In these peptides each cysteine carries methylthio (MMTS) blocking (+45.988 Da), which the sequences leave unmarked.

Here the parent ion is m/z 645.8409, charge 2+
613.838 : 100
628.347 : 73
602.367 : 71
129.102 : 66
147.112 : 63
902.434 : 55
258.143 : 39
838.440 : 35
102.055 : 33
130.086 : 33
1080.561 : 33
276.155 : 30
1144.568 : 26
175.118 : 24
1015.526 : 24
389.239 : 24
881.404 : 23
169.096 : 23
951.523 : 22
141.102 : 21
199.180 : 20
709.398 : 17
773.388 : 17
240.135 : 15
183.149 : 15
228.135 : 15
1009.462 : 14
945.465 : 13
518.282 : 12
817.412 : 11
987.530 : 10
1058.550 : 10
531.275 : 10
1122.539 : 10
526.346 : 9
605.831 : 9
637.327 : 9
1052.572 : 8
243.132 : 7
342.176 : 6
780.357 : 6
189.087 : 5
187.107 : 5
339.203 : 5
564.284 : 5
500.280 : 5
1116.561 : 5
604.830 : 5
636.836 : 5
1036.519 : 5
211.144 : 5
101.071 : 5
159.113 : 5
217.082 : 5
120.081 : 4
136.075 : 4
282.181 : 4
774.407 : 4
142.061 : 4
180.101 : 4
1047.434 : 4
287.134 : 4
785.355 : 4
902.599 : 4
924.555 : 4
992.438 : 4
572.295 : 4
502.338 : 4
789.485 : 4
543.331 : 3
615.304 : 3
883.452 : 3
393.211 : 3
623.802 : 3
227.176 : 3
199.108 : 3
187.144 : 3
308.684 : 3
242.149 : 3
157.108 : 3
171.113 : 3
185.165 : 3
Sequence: RINM(ox)IEELEK
Assignment confidence: 0.99
Share of listed intensity explained: 54%; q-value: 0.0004; Protein match: Lysine--tRNA ligase, cytoplasmic (KRS1, P15180); Protein positions: 397-406; Taxon: Saccharomyces cerevisiae; Precursor neutral mass: 1289.667 Da
Fragment annotation: 102.055 -> imm. E, 129.102 -> y1-18, 130.086 -> y1-17, 147.112 -> y1, 258.143 -> y2-18, 276.155 -> y2, 389.239 -> y3, 518.282 -> y4, 531.275 -> b4, 613.838 -> precursor-64^2+, 636.836 -> precursor-18^2+, 637.327 -> precursor-17^2+, 709.398 -> b6-64, 773.388 -> b6, 838.440 -> b7-64, 902.434 -> b7, 951.523 -> b8-64, 987.530 -> a8, 1015.526 -> b8, 1080.561 -> b9-64, 1116.561 -> y9-18, 1144.568 -> b9

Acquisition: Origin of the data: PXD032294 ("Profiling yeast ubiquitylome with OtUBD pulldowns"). The sample originates from Saccharomyces cerevisiae. Conditions of this sample: material: whole cell lysate, affinity pulldown eluate; medium: YPD; time: mid-exponential phase. The protease used was trypsin. Acquisition was done on Q Exactive.